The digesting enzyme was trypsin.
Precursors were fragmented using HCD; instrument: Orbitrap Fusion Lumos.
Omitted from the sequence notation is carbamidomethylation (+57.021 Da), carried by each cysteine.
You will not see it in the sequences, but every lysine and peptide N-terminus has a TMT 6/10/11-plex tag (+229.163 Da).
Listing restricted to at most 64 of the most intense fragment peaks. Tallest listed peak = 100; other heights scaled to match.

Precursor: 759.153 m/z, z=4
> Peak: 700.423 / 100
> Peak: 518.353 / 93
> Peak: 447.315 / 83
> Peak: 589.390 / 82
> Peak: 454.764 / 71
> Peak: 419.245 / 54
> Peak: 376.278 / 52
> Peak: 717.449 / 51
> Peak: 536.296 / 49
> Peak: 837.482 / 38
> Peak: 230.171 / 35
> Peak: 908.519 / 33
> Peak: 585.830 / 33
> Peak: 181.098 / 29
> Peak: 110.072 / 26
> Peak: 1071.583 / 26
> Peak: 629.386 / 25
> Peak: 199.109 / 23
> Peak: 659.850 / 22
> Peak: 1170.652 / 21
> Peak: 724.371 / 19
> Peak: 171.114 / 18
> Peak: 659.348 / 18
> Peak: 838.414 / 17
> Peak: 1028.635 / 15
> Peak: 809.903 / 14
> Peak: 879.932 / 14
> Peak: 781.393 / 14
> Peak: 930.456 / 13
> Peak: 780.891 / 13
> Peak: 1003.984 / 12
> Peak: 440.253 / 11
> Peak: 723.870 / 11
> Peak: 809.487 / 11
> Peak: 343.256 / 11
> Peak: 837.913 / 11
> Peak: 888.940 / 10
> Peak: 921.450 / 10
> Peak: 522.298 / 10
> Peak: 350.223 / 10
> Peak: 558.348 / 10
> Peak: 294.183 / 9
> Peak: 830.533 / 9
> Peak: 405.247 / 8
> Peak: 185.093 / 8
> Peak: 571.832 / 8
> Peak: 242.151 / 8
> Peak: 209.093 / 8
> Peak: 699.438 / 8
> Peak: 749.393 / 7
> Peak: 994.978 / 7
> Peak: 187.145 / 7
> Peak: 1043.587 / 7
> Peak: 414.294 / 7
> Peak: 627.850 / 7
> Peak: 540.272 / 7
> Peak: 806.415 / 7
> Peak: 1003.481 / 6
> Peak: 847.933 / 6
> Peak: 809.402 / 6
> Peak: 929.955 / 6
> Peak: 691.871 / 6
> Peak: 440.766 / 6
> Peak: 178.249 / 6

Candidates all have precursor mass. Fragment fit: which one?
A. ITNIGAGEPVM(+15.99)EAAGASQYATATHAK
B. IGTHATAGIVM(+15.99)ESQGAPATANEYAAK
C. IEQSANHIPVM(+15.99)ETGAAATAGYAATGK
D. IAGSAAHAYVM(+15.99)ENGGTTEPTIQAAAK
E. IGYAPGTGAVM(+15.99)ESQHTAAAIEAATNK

Option D: IAGSAAHAYVM(+15.99)ENGGTTEPTIQAAAK. Ion types: b and y; matched: 4 for A, 4 for B, 2 for C, 26 for D and 3 for E.

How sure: 99%
Interpreted peaks:
- y1, 376.278
- y2, 447.315
- y3, 518.353
- y4, 589.390
- y5, 717.449
- y6, 830.533
- y8, 1028.635
- b1, 343.256
- b2, 414.294
- b4, 558.348
- b5, 629.386
- b6, 700.423
- b7, 837.482
- b7 2+, 419.245
- b8, 908.519
- b8 2+, 454.764
- b9, 1071.583
- b9 2+, 536.296
- b10, 1170.652
- b10 2+, 585.830
- b11 2+, 659.348
- b12 2+, 723.870
- b13 2+, 780.891
- b14 2+, 809.402
- b15 2+, 837.913
- b18 2+, 1003.481
- b16-NH3 2+, 879.932
- b17-H2O 2+, 929.955
- b17-NH3 2+, 930.456
- b18-NH3 2+, 994.978
- a7, 809.487
- a9, 1043.587
- internal PT-CO, 171.114
- internal PT-H2O, 181.098
- internal PT, 199.109
- internal IQ, 242.151
- internal PTIQ, 440.253
- imm H, 110.072
- whole tag, 230.171
- b11 2+ isotope, 659.850
- b12 2+ isotope, 724.371
- b13 2+ isotope, 781.393
- b15 2+ isotope, 838.414
- b18 2+ isotope, 1003.984